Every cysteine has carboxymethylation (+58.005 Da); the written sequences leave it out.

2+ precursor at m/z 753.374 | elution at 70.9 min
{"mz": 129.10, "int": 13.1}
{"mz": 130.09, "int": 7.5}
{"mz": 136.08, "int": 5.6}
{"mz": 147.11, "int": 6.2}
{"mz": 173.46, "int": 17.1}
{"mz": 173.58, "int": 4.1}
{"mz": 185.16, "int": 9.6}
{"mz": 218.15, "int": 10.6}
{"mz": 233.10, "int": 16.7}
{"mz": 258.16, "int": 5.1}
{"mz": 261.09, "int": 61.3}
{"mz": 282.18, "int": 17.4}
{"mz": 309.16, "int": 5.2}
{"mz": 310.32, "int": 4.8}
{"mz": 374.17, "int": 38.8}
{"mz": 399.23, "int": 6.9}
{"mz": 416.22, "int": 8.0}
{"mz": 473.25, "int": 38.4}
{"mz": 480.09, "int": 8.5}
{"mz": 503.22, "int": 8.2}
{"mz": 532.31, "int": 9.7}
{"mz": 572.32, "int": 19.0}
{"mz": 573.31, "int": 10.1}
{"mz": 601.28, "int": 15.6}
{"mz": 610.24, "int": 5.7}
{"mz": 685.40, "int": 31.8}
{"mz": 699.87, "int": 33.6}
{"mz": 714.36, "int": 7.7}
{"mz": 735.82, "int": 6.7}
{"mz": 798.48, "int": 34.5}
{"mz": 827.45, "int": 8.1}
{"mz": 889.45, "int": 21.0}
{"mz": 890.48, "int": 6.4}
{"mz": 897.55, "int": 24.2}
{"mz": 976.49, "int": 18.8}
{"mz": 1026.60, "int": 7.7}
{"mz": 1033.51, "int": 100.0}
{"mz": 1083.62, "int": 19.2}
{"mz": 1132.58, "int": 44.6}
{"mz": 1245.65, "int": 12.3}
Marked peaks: 147.11 y1, 218.15 y2, 532.31 y6, 889.45 y9, 976.49 y10, 1033.51 y11, 1132.58 y12, 1245.65 y13, 261.09 b2, 374.17 b3, 473.25 b4, 129.10 y1-H2O, 130.09 y1-NH3, 233.10 a2
Sequence: VCIVGSGNWGSAVAK
Match confidence: very strong
Close rivals: n/a
Modifications: only the fixed ones
Monoisotopic mass: 1504.7344 Da
Share of listed intensity explained: 55%
Backbone bonds with an ion: 8 of 14
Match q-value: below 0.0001
Residues the ladder does not order: V1-C2, G7-W9, G10-V13

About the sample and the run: Source organism: Sus scrofa. Experimental condition: material: vocal fold; treatment: native (not decellularized). Digestion of the proteins employed trypsin. Instrument of acquisition: Orbitrap Fusion.